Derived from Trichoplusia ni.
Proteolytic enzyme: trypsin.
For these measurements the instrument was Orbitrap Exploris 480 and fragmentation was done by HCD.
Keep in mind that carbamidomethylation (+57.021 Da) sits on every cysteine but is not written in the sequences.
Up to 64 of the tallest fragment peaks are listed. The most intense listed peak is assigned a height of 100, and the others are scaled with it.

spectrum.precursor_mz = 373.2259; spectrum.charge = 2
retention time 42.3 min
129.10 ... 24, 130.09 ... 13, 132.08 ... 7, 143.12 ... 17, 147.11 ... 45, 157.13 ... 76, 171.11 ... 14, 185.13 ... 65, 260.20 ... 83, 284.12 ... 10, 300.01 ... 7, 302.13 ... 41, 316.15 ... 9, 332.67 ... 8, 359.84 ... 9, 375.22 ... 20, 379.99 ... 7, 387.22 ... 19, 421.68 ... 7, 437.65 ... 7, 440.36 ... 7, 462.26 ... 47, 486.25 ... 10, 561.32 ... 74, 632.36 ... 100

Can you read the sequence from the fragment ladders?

Neutral precursor mass: 744.437 Da, from m/z 373.2259 at charge 2+.

y-ion ladder, read starting at the C-terminus, from H2O plus a proton (19.018):
y1 147.11: +128.09 = K
y2 260.20: +113.09 = L/I
y3 375.22: +115.02 = D
y4 462.26: +87.04 = S
y5 561.32: +99.06 = V
y6 632.36: +71.04 = A
Final y -> MH+: 113.08 = L/I

b ladder, starting at 1.007 for a proton, read from the N-terminus:
b2 185.13: +184.12 = possibly A + L/I
b ion 486.25: +301.12 = possibly D + W
MH+ - H2O - last b ion: 241.18 = possibly K + L/I

It matches LAVSDIK, which is 744.438 Da by calculation. The steps do not tell L from I, so the letters chosen there are not shown by the ladders.

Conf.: confident, 99%
Assigned peaks: y1-H2O 129.10, y1-NH3 130.09, int. AV-CO 143.12, y1 147.11, a2 157.13, int. AV 171.11, b2 185.13, y2 260.20, int. VSD-H2O 284.12, int. VSD 302.13, int. SDI 316.15, y3 375.22, y4 462.26, b5 486.25, y5 561.32, y6 632.36